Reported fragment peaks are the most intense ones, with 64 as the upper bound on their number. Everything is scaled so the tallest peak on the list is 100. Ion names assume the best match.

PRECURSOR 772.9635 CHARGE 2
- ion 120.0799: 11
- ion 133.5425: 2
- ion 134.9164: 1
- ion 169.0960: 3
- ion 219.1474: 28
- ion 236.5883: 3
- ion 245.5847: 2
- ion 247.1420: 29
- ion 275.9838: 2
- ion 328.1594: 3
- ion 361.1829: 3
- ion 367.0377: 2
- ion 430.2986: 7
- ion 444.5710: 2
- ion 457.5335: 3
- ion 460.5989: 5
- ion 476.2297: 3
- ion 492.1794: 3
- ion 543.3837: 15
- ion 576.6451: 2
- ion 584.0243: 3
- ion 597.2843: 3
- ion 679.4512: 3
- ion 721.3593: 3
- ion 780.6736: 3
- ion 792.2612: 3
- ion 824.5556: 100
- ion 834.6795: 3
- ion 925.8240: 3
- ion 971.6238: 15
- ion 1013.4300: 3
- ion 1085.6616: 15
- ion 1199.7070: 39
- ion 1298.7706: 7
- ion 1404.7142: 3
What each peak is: y4 at 430.2986 | y5 +L at 543.3837 | y8 +PAI at 824.5556 | y9 +F at 971.6238 | y10 +N at 1085.6616 | y11 +N at 1199.7070 | y12 +V at 1298.7706 | b2 +VF at 247.1420 | b6 at 721.3593 | a2 at 219.1474 | int(PA) at 169.0960 | int(VNN) at 328.1594 | int(FVN) at 361.1829 | F immonium at 120.0799
Peptide candidates:
  VFVNNFPAILGLLK, firm, 99%
Modified residues: none; Chemical formula: C76H121N17O17; Theoretical neutral mass: 1543.9126 Da; Organism: Arabidopsis thaliana; Order not shown by the fragments: V1-F2, P7-I9, G11-K14

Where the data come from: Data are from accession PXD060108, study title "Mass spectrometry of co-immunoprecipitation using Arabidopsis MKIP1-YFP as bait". The sample material stems from Arabidopsis thaliana. Co-immunoprecipitation with anti-YFP beads coupled to shotgun proteomics was used to identify proteins bound to the plastid protein MKIP1 in Arabidopsis lines expressing MKIP1-YFP, with untransformed wild-type (Col-0) plants as controls. Three independent experiments with multiple replicate plants were analysed separately. The sample: strain: Col-0; extract: anti-YFP co-immunoprecipitate. Proteins were subjected to digestion with trypsin. The mass spectrometer used for acquisition was Q Exactive. Charge deconvolution was applied to those fragments whose charge was readable.